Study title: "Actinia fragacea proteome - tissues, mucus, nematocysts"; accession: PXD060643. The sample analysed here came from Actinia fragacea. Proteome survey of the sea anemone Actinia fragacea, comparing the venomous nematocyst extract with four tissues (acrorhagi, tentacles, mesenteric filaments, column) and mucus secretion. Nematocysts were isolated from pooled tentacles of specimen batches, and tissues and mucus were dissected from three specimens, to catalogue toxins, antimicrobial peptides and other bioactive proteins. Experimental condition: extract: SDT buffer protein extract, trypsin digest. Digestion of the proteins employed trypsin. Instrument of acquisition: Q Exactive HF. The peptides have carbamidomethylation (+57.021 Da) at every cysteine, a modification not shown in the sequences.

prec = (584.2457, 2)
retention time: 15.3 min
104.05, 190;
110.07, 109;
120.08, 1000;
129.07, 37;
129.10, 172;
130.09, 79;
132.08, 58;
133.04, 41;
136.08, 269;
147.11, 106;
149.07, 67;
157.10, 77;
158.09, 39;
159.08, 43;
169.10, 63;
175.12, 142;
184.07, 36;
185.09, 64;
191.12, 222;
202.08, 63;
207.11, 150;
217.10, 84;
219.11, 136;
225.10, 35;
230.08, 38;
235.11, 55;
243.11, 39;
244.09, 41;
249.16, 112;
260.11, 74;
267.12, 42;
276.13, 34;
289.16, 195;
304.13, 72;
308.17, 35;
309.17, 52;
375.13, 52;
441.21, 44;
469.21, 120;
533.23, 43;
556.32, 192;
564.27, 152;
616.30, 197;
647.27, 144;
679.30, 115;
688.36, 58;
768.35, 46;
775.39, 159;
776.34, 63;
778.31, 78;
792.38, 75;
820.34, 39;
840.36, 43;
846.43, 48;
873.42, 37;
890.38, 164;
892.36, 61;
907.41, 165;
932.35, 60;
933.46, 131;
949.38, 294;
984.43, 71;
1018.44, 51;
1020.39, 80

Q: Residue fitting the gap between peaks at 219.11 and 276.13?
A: With a residue mass of 57.02, glycine (G) matches the gap of 57.02.

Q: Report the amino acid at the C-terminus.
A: Arginine (R)

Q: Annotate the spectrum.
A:
| m/z | ion |
|---|---|
| 175.12 | y1 |
| 289.16 | y2 |
| 533.23 | y4 |
| 647.27 | y5 |
| 778.31 | y6 |
| 892.36 | y7 |
| 949.38 | y8 |
| 219.11 | b2 |
| 276.13 | b3 |
| 158.09 | y1-NH3 |
| 932.35 | y8-NH3 |
| 191.12 | a2 |
| 243.11 | internal AGN |
| 375.13 | internal MNE |
| 104.05 | imm(M) |
| 120.08 | imm(F) |

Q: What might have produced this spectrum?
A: FAGNMNEDNR - 0.99

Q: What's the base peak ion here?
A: For m/z 120.08, the assignment is imm(F): the immonium ion of phenylalanine.

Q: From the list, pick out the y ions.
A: y1, y2, y4, y5, y6, y7 and y8.